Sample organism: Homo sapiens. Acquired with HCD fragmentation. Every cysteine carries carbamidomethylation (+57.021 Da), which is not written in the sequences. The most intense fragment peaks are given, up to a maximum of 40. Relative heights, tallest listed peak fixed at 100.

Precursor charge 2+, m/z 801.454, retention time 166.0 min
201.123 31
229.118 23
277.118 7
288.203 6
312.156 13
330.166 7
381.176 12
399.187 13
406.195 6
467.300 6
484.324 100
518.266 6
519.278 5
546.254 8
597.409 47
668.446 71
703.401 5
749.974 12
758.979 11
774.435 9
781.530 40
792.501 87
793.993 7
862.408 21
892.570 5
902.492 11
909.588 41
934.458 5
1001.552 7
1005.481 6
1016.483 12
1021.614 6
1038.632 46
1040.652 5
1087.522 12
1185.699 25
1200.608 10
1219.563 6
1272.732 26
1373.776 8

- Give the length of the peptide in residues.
  Residues: 14.

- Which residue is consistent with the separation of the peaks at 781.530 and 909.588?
  Delta = 128.058; match: glutamine (Q) (residue mass 128.059).

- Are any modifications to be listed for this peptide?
  None to report.

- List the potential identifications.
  {"DLTSFEQLALPVLR": 0.99}

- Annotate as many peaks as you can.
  {"y4": 484.324, "y6": 668.446, "y5": 597.409, "y9": 1038.632, "y8": 909.588, "y7": 781.530, "a2": 201.123, "y11": 1272.732, "y10": 1185.699, "b2": 229.118, "b4-H2O": 399.187, "b3-H2O": 312.156, "b5-H2O": 546.254, "y12": 1373.776, "b3": 330.166, "internal-FE": 277.118, "b9": 1005.481, "y9-NH3": 1021.614, "y2": 288.203, "y4-NH3": 467.300, "b8": 934.458, "y8-NH3": 892.570}

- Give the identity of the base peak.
  The m/z 484.324 peak is y4, meaning the last 4 residues (PVLR), charge 1+.